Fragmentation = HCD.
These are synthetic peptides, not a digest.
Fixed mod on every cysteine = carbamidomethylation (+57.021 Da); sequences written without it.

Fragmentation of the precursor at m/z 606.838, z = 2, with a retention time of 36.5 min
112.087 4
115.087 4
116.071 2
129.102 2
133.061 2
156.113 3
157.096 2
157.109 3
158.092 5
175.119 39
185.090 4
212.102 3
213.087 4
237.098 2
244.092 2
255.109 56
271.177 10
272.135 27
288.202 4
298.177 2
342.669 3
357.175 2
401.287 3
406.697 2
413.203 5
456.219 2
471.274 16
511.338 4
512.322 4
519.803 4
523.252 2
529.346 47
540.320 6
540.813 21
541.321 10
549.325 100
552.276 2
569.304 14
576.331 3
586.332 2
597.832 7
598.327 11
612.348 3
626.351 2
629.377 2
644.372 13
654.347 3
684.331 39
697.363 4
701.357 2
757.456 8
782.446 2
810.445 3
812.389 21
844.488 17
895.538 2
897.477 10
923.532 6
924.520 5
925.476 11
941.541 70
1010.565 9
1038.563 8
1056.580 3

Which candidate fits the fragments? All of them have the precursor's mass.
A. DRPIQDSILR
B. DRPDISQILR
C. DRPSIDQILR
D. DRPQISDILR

Candidate C, DRPSIDQILR. Matched b and y ions per candidate: 12 for A, 15 for B, 19 for C and 13 for D.

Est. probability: 99%
Fragment matches: immonium R-NH3 112.087, y1-H2O 157.109, y1-NH3 158.092, y1 175.119, int(DQ) 244.092, b2-NH3 255.109, y2-NH3 271.177, b2 272.135, y2 288.202, int(PSI) 298.177, b6^2 342.669, int(IDQ) 357.175, y3 401.287, b7^2 406.697, int(PSID) 413.203, b4 456.219, y8^2 471.274, y4-H2O 511.338, y4-NH3 512.322, y4 529.346, y9-H2O^2 540.320, y9-NH3^2 540.813, y9^2 549.325, b5-NH3 552.276, b5 569.304, precursor-H2O^2 597.832, precursor-NH3^2 598.327, y5 644.372, int(PSIDQI) 654.347, b6 684.331, y6 757.456, b7 812.389, y7 844.488, a8 897.477, y8-H2O 923.532, y8-NH3 924.520, b8 925.476, y8 941.541, a9 1010.565, b9 1038.563